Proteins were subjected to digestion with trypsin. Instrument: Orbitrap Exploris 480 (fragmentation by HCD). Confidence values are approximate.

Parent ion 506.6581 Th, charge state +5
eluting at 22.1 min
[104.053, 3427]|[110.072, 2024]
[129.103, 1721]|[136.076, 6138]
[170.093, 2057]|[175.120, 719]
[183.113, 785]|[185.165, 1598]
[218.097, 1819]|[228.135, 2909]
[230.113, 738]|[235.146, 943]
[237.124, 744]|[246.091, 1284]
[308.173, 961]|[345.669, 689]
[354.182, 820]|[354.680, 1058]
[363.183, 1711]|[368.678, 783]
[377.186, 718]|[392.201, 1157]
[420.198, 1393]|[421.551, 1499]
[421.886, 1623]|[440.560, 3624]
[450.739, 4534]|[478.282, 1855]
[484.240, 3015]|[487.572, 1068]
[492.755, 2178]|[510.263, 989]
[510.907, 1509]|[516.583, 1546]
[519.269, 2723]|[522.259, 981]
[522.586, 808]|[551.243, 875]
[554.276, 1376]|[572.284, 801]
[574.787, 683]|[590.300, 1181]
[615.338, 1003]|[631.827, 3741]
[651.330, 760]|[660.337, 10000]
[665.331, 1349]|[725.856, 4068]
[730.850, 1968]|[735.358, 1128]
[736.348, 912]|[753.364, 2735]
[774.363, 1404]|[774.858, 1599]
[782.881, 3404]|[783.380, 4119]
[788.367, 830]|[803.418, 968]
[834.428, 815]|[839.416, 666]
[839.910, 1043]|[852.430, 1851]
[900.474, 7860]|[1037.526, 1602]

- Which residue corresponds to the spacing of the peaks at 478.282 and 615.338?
  The interval measures 137.056 and matches histidine (H), residue mass 137.059.

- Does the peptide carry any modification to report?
  No, none.

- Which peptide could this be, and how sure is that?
  - MKTQTYVLNMGPQHPSTHGVFR, probability 0.99

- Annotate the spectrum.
  y1 = 175.120 | y4 = 478.282 | y5 = 615.338 | y5 2+ = 308.173 | y7 = 803.418 | y8 = 900.474 | y8 2+ = 450.739 | y9 = 1037.526 | y9 2+ = 519.269 | y11 2+ = 631.827 | y11 3+ = 421.551 | y12 2+ = 660.337 | y12 3+ = 440.560 | y13 2+ = 725.856 | y13 3+ = 484.240 | y14 2+ = 782.881 | y14 3+ = 522.259 | y15 2+ = 839.416 | b5 = 590.300 | b6 = 753.364 | b6 2+ = 377.186 | b7 = 852.430 | y9-H2O 2+ = 510.263 | y10-NH3 2+ = 574.787 | y12-H2O 2+ = 651.330 | y14-NH3 2+ = 774.363 | b5-H2O = 572.284 | b6-H2O = 735.358 | b7-H2O = 834.428 | internal-NM-CO = 218.097 | internal-LN = 228.135 | internal-TQ = 230.113 | internal-NM = 246.091 | internal-GPQH = 420.198 | imm M = 104.053 | imm H = 110.072 | imm Y = 136.076 | y11 3+ isotope = 421.886 | y14-NH3 2+ isotope = 774.858 | y14 2+ isotope = 783.380 | y15 2+ isotope = 839.910

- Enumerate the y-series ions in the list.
  y1, y4, y5, y7, y8, y9, y11, y12, y13, y14 and y15.

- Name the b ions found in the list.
  b5, b6 and b7.

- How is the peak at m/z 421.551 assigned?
  m/z: 421.551 | Ion: y11 3+ | Description: the last 11 residues (PQHPSTHGVFR), charge 3+